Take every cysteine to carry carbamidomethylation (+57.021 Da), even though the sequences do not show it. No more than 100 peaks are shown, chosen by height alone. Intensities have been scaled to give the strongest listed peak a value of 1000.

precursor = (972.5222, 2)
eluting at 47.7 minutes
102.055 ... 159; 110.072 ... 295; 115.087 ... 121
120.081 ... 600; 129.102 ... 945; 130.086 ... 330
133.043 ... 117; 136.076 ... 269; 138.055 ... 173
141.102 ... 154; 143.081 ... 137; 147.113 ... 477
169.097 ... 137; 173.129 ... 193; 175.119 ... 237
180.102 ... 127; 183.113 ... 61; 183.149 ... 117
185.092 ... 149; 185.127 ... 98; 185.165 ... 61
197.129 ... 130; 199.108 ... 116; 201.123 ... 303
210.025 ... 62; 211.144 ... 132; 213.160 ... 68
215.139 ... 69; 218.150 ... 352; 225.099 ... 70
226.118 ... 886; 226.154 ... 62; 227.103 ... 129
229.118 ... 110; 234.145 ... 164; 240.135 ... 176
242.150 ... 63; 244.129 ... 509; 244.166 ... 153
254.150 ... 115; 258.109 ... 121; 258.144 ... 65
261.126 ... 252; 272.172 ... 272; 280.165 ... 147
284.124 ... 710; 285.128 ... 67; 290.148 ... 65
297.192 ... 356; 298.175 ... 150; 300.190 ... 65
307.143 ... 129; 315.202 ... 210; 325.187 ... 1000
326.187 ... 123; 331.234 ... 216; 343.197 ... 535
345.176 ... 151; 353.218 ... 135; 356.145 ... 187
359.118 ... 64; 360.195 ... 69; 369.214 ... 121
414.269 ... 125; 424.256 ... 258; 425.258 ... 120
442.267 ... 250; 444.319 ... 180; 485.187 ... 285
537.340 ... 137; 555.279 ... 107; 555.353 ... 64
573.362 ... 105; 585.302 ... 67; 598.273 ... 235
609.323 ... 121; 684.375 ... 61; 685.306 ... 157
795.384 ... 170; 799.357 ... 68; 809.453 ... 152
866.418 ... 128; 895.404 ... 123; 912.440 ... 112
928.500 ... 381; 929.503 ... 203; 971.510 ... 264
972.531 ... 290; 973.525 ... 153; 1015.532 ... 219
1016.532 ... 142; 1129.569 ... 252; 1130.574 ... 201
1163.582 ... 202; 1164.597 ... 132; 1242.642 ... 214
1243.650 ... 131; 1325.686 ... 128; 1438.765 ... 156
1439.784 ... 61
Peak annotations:
mz,ion
147.113,y1 +K
218.150,y2 +A
331.234,y3 +L
444.319,y4 +I
573.362,y5 +E
928.500,y8 +PEE
1015.532,y9 +S
1129.569,y10 +N
143.081,b2 +AA
244.129,b3 +T
343.197,b4 +V
442.267,b5 +V
555.353,b6 +L
1242.642,b12
129.102,y1-H2O
130.086,y1-NH3
201.123,y2-NH3
226.118,b3-H2O
325.187,b4-H2O
424.256,b5-H2O
537.340,b6-H2O
684.375,b7-H2O
115.087,a2
315.202,a4
414.269,a5
300.190,int(TVV)
356.145,int(PEE)
360.195,int(VLM[+15.9949])
485.187,int(PEEE)
598.273,int(PEEEI)
102.055,Imm-E
326.187,b4-H2O 13C
425.258,b5-H2O 13C
929.503,y8 13C
1016.532,y9 13C
1130.574,y10 13C
1243.650,b12 13C
Proposed peptide: AATVVLM[+15.9949]LNSPEEEILAK
Confidence: 99%
Modifications: oxidation on M7
Mass error: +0.7 ppm
Share of listed intensity explained: 51%
Cleavages seen: 14 of 17
Organism: Homo sapiens
Precursor neutral mass: 1943.030 Da

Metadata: Source species: Homo sapiens. Experimental condition: material: ejaculated spermatozoa. The protease here was trypsin. Fragmentation method: HCD.